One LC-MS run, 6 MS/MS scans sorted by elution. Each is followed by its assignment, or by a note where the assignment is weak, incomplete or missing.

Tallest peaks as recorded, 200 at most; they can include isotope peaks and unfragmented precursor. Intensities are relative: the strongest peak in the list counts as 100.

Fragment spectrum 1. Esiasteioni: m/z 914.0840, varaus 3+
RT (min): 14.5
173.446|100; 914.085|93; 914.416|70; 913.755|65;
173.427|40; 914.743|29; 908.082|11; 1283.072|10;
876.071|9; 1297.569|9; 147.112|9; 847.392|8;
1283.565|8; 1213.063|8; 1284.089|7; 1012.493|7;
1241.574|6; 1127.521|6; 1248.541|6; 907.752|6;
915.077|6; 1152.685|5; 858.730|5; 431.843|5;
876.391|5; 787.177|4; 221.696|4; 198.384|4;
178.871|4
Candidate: no confident match

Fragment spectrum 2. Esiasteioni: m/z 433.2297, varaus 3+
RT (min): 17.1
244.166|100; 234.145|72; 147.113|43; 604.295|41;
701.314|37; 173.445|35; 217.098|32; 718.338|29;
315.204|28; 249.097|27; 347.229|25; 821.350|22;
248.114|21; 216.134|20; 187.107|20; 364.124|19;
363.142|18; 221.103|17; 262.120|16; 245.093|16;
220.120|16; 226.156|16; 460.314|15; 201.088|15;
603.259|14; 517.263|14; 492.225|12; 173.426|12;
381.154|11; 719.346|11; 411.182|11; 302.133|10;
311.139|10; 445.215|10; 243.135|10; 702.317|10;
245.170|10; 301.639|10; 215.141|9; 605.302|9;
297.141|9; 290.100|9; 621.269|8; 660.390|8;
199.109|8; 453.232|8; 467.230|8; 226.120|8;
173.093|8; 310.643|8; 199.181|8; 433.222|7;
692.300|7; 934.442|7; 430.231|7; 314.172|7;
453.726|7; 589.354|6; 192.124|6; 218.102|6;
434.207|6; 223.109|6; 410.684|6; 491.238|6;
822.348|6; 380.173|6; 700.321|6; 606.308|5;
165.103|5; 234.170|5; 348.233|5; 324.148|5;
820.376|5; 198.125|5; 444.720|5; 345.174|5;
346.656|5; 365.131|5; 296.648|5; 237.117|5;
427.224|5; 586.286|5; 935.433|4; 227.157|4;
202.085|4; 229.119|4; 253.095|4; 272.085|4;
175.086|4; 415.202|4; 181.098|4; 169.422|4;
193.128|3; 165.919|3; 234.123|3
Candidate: QHDKEAEIISK (confidence 99%)
Modified residues: none
Elemental formula: C55H92N16O20
Mass error: -0.1 ppm
Backbone bonds with an ion: 7 of 10
Protein match: Protein translocase subunit SecA 2 (secA2, Q183M9)
Protein's organism: Clostridioides difficile
Peak assignments: y2 at 234.15; y1 at 147.11; b2-NH3 at 249.10; y3 at 347.23; b7-NH3 at 821.35; b2-H2O at 248.11; y2-H2O at 216.13; b3-NH3 at 364.12; b3-H2O at 363.14; y4 at 460.31; b4-NH3 at 492.23; b3 at 381.15; b5-NH3++ at 311.14; b5-NH3 at 621.27; y6 at 660.39; b8-H2O++ at 467.23; b5-H2O++ at 310.64; b6-NH3 at 692.30; AEI internal at 314.17; y5 at 589.35; b7-H2O++ at 410.68; b4-H2O at 491.24; b7-NH3 iso1 at 822.35; y3 iso1 at 348.23; b6-NH3++ at 346.66; b3-NH3 iso1 at 365.13; precursor-H2O+++ at 427.22
Further peaks fit a co-eluting peptide: FNSSDAPK/2 at m/z 433.21, with y2 at 244.17; b2 at 262.12; y3 at 315.20; y4 at 430.23; y5 at 517.26; y6 at 604.30; y7 at 718.34

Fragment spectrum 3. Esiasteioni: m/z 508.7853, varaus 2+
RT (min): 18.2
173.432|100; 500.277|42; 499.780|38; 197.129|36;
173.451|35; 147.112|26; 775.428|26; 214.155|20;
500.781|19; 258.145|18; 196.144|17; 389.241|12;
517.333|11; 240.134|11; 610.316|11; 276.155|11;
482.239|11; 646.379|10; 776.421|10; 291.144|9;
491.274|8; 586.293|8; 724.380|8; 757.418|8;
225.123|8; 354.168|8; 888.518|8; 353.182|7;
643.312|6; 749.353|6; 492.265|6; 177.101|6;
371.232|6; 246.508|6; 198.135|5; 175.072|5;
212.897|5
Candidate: QLEEKLEK (confidence 99%)
Modified residues: none
Elemental formula: C44H77N11O16
Mass error: +1.1 ppm
Backbone bonds with an ion: 7 of 7
Protein match: UvrABC system protein B (uvrB, Q180R0)
Protein's organism: Clostridioides difficile
Peak assignments: precursor-NH3++ at 500.28; precursor-H2O++ at 499.78; y1 at 147.11; y6 at 775.43; a2 at 214.16; precursor-NH3++ iso1 at 500.78; y2-H2O at 258.15; y3 at 389.24; y4 at 517.33; b5-H2O at 610.32; y2 at 276.16; y5 at 646.38; b6-NH3 at 724.38; y6-H2O at 757.42; b2-NH3 at 225.12; b3-NH3 at 354.17; y7 at 888.52; b3-H2O at 353.18; y3-H2O at 371.23

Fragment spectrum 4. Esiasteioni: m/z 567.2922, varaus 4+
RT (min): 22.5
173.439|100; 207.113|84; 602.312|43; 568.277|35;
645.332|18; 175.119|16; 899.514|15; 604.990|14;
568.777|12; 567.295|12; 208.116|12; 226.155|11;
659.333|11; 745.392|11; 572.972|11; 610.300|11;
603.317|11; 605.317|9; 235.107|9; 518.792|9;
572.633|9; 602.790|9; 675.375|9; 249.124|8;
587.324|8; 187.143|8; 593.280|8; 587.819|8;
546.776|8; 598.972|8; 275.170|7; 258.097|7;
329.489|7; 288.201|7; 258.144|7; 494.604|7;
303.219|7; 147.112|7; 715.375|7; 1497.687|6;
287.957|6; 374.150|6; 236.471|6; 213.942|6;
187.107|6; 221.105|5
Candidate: SFVDNSKVTDHHAIIPTEQK (confidence 90%)
Modified residues: none
Elemental formula: C99H156N28O33
Mass error: +0.3 ppm
Backbone bonds with an ion: 7 of 19
Protein match: DNA topoisomerase 3 (topB2, Q185E5)
Protein's organism: Clostridioides difficile
Peak assignments: a2 at 207.11; y5 at 602.31; y8 at 899.51; a2 iso1 at 208.12; y5 iso1 at 603.32; b2 at 235.11; y9++ at 518.79; y10++ at 587.32; y2 at 275.17; y2-NH3 at 258.14; y1 at 147.11

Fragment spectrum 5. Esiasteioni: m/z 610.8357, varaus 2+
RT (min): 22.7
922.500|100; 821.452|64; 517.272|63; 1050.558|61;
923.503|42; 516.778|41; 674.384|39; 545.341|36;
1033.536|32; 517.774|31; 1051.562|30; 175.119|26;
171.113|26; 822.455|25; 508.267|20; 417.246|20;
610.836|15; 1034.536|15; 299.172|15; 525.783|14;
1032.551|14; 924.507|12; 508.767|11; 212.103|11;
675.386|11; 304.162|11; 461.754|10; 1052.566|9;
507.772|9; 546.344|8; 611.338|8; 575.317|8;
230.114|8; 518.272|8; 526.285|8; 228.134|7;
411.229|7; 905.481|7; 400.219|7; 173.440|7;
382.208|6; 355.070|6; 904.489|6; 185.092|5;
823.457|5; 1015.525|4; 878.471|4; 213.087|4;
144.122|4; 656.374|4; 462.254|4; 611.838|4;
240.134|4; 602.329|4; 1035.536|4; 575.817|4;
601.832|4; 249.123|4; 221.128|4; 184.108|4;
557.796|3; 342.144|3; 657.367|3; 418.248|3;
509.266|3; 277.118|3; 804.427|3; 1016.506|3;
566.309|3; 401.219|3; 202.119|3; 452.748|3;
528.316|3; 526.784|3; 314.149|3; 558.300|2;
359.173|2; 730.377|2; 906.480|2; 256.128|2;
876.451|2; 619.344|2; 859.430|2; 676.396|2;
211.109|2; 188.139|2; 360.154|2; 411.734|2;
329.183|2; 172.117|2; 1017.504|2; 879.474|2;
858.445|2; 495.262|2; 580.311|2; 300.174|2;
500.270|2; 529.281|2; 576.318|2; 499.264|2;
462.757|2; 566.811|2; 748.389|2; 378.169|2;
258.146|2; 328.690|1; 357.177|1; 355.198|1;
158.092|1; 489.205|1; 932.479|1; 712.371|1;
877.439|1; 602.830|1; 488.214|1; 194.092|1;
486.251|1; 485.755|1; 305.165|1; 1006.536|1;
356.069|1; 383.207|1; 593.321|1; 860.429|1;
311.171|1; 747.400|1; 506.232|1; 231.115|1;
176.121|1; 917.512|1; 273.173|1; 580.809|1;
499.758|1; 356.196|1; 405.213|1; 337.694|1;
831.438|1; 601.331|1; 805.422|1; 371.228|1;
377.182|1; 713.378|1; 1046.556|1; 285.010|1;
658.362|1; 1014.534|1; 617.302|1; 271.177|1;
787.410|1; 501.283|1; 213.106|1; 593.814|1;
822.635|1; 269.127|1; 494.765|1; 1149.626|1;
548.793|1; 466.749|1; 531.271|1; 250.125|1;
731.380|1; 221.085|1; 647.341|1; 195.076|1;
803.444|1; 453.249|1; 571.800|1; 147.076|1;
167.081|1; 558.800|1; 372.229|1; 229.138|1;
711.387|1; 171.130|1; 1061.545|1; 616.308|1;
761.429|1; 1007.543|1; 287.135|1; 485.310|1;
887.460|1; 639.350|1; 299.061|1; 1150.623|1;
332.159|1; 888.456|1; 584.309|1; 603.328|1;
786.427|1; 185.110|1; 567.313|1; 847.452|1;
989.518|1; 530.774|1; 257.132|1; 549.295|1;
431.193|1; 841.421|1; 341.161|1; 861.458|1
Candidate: AVQTFEKLER (confidence 99%)
Modified residues: none
Elemental formula: C54H89N15O17
Mass error: +0.6 ppm
Backbone bonds with an ion: 9 of 9
Protein match: Polyribonucleotide nucleotidyltransferase (pnp, Q18BI4)
Protein's organism: Clostridioides difficile
Peak assignments: y7 at 922.50; y6 at 821.45; y8-NH3++ at 517.27; y8 at 1050.56; y7 iso1 at 923.50; y8-H2O++ at 516.78; y5 at 674.38; y4 at 545.34; y8-NH3 at 1033.54; y8-NH3++ iso1 at 517.77; y8 iso1 at 1051.56; y1 at 175.12; b2 at 171.11; y6 iso1 at 822.46; y3 at 417.25; precursor++ at 610.84; y8-NH3 iso1 at 1034.54; b3 at 299.17; y8++ at 525.78; y8-H2O at 1032.55; y7 iso2 at 924.51; QT-H2O internal at 212.10; y5 iso1 at 675.39; y2 at 304.16; y7++ at 461.75; y8 iso2 at 1052.57; y4 iso1 at 546.34; precursor++ iso1 at 611.34; y9++ at 575.32; QT internal at 230.11; y8-NH3++ iso2 at 518.27; y8++ iso1 at 526.29; VQ internal at 228.13; y6++ at 411.23; y7-NH3 at 905.48; b4 at 400.22; b4-H2O at 382.21; y7-H2O at 904.49; y6 iso2 at 823.46; y5-H2O at 656.37; y7++ iso1 at 462.25; precursor++ iso2 at 611.84; EK-H2O internal at 240.13; precursor-H2O++ iso1 at 602.33; y8-NH3 iso2 at 1035.54; y9++ iso1 at 575.82; precursor-H2O++ at 601.83; TF internal at 249.12; TF-CO internal at 221.13; y3 iso1 at 418.25; FE internal at 277.12; b7 at 804.43; y9-H2O++ at 566.31; b4 iso1 at 401.22; QT-CO internal at 202.12; y7-H2O++ at 452.75; y4-NH3 at 528.32; y8++ iso2 at 526.78; QTF-H2O internal at 359.17; y7-NH3 iso1 at 906.48; TFE-H2O internal at 360.15; y6++ iso1 at 411.73; y5-NH3++ at 329.18; b2 iso1 at 172.12; b3 iso1 at 300.17; EKLE internal at 500.27; b5-H2O at 529.28; y9++ iso2 at 576.32; y7++ iso2 at 462.76; y9-H2O++ iso1 at 566.81; TFE internal at 378.17; EK internal at 258.15; y5-H2O++ at 328.69; y1-NH3 at 158.09; precursor-H2O++ iso2 at 602.83; y2 iso1 at 305.17; QT internal iso1 at 231.12; y1 iso1 at 176.12; b8 at 917.51; FEK internal at 405.21; y5++ at 337.69; EKL internal at 371.23; QTF internal at 377.18; b9 at 1046.56; a3 at 271.18; QT-H2O internal iso1 at 213.11; y9 at 1149.63; TF internal iso1 at 250.13; y6-H2O at 803.44; y7-H2O++ iso1 at 453.25; VQ internal iso1 at 229.14; y2-NH3 at 287.14; y9 iso1 at 1150.62; precursor-H2O++ iso3 at 603.33; y9-H2O++ iso2 at 567.31

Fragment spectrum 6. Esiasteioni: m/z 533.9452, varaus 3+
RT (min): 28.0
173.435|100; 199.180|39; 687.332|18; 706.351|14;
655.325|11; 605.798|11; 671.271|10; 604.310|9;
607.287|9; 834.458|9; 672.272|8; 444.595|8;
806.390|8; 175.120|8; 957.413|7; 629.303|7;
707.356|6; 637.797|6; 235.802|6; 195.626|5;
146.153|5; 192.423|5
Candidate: LIVGGFDKVYEM(+15.99)GR (confidence 80%)
Peak assignments: a2 at 199.18; y12++ at 687.33; y6-CH4SO at 706.35; y11-CH4SO++ at 605.80; y5 at 671.27; y5-CH4SO at 607.29; y5 iso1 at 672.27; y1 at 175.12; y6-CH4SO iso1 at 707.36; y11++ at 637.80

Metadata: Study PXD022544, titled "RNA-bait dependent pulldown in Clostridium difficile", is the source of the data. Sample organism: Clostridioides difficile 630. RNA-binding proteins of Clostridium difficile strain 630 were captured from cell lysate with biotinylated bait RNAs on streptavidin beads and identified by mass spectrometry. Bait RNAs coupled to adaptor-biotin streptavidin Dynabeads M-270; lysate applied, washed, eluted with LDS sample buffer; LC-MS/MS on Orbitrap Fusion. Sample conditions: strain: 630; material: cell lysate; extract: RNA-bait pull-down eluate (streptavidin beads). Proteins were subjected to digestion with trypsin. Run on Orbitrap Fusion, fragmented with HCD.